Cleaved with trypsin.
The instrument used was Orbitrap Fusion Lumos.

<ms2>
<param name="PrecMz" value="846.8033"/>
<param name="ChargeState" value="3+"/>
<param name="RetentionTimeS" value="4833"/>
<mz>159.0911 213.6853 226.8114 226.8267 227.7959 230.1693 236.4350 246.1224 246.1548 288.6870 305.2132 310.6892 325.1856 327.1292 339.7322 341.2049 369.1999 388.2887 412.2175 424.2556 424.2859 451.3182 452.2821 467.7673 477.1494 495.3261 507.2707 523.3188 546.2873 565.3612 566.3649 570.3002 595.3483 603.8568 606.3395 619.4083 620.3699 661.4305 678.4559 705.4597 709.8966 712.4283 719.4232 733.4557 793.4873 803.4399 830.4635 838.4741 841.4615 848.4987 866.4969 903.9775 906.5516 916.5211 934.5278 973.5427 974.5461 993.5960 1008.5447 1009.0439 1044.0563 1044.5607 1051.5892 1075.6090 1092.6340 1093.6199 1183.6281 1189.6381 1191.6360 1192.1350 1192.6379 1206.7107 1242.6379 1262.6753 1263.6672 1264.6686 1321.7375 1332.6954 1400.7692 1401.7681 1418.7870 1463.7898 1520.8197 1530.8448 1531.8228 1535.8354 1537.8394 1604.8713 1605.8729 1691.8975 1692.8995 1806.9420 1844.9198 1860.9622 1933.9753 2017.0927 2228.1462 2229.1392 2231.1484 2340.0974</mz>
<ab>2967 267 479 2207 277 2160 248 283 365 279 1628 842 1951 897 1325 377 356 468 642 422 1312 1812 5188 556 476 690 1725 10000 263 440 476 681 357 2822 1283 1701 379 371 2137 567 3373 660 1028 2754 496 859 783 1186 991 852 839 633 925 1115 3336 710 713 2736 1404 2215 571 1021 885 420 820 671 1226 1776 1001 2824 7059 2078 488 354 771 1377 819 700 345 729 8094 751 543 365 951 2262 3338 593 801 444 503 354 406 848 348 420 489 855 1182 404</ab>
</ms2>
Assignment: (tmtpro)-FAPLNSWPDNVSLDK(tmtpro)AR (prob. 0.99)
Formula: C103[13C]14H182N26[15N]4O32
Monoisotopic mass: 2537.3888 Da
Order taken from the database: N10-V11, S12-L13, A16-R17
Identified fragments: [(159.0911, "imm(W)"), (246.1548, "y2"), (305.2132, "intact tag"), (325.1856, "int PLN"), (327.1292, "int PDN"), (339.7322, "y3++"), (412.2175, "int PLNS"), (424.2859, "a1"), (452.2821, "b1"), (495.3261, "a2"), (523.3188, "b2"), (595.3483, "y8-NH3++"), (603.8568, "y8++"), (620.3699, "b3"), (661.4305, "y3-NH3"), (678.4559, "y3"), (705.4597, "a4"), (709.8966, "y10++"), (733.4557, "b4"), (793.4873, "y4"), (830.4635, "b5-NH3"), (916.5211, "b6-H2O"), (934.5278, "b6"), (993.5960, "y6"), (1008.5447, "y15++"), (1009.0439, "y15++ 13C"), (1044.0563, "y16++"), (1044.5607, "y16++ 13C"), (1206.7107, "y8"), (1321.7375, "y9"), (1332.6954, "b9"), (1400.7692, "y10-H2O"), (1401.7681, "y10-NH3"), (1418.7870, "y10"), (1604.8713, "y11"), (1605.8729, "y11 13C"), (1691.8975, "y12"), (1692.8995, "y12 13C")]
Probable co-eluting peptide: (tmtpro)-SDVLFNFNK(tmtpro), 2+, precursor 846.48. Ions: y1 451.3182, b2 507.2707, y2 565.3612, b3 606.3395, y3 712.4283, b4 719.4232, b5 866.4969, y5 973.5427